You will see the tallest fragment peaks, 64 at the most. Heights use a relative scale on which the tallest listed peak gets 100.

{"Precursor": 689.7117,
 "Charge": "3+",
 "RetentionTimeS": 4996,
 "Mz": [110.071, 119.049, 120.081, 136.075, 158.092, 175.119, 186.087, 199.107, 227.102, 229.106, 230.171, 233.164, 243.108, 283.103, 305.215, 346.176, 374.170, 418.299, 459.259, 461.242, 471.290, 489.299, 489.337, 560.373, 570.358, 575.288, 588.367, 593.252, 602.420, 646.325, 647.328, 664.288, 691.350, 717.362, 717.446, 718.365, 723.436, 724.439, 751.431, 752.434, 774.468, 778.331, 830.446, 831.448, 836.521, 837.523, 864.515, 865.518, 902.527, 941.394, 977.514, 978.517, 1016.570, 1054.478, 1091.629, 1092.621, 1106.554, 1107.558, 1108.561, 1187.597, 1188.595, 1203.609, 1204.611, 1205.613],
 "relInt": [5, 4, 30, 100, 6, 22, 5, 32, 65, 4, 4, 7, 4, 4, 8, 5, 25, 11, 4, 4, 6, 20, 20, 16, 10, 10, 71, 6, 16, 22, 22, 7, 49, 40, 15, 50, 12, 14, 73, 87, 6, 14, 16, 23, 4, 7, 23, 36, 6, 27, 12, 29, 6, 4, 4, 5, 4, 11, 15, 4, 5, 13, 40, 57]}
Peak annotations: {"y1 +R": 175.119, "y4 +QSA": 461.242, "y5 +N": 575.288, "y6 +A": 646.325, "y7 +A": 717.362, "y8 +I": 830.446, "y9 +F": 977.514, "y10 +E": 1106.554, "y11 +P": 1203.609, "b2 +(tmtpro)-PS": 489.299, "b3 +V": 588.367, "b4 +Y": 751.431, "b5 +I": 864.515, "y1-17": 158.092, "b2-18": 471.290, "b3-18": 570.358, "a3": 560.373, "a4": 723.436, "a5": 836.521, "PEF internal": 374.170, "immonium F": 120.081, "immonium Y": 136.075, "whole tag": 305.215}
Assignment: (tmtpro)-PSVYIPEFIAANQSAR, 99%
Modifications: a TMTpro tag on the N-terminus | Theoretical neutral mass: 2066.1121 Da | Precursor error: +0.6 ppm | Intensity explained: 43% | Protein's organism: Homo sapiens | Order not fixed by the main ion series: P1-S2, Q13-A15

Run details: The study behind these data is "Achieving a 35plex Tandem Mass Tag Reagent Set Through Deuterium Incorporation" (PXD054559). The biological source of the sample is Homo sapiens. Cleavage enzyme: trypsin. Ions fragmented via HCD.